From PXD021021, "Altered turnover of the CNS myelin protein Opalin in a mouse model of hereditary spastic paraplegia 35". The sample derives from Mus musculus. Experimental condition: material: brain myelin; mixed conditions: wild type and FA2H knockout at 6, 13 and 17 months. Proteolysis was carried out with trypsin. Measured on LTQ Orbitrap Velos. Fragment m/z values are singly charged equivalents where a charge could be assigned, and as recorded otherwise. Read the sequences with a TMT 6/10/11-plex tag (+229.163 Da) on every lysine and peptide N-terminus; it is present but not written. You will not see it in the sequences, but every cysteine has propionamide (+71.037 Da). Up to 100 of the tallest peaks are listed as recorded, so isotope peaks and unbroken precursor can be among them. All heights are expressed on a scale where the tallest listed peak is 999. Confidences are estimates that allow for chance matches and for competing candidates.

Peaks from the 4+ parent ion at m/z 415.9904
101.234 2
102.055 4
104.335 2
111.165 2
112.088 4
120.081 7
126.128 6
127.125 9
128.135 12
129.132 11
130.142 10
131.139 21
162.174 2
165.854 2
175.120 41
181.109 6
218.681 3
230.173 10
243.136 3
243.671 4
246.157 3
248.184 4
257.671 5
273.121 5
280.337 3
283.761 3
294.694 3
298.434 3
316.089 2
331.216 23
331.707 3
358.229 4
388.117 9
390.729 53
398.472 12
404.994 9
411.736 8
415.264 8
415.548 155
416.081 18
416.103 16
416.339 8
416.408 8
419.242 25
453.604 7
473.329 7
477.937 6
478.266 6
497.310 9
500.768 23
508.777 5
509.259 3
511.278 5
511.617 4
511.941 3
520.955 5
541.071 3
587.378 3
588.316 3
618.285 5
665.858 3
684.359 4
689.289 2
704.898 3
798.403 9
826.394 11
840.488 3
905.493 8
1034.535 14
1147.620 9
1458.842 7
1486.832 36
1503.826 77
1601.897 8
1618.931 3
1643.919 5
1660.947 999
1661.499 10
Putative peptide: QRLEEDKER
Assignment confidence: fairly confident
Calculated monoisotopic mass: 1659.9310 Da
Mass error: +0.9 ppm
From protein: Ensconsin (Map7, O88735)
Location: 130-138
Interpreted peaks: imm E (102.06), imm R-NH3 (112.09), tag reporter (126.13), tag reporter (127.13), tag reporter (128.14), tag reporter (129.13), tag reporter (130.14), tag reporter (131.14), y1 (175.12), cleaved tag (230.17), b2++ (257.67), y3++ (331.22), b1 (358.23), parent-NH3++++ (411.74), b2-NH3 (497.31), b6++ (500.77), y6-NH3++ (509.26), y5 (905.49), y6 (1034.54), y7 (1147.62), a8 (1458.84), b8 (1486.83), parent (1660.95)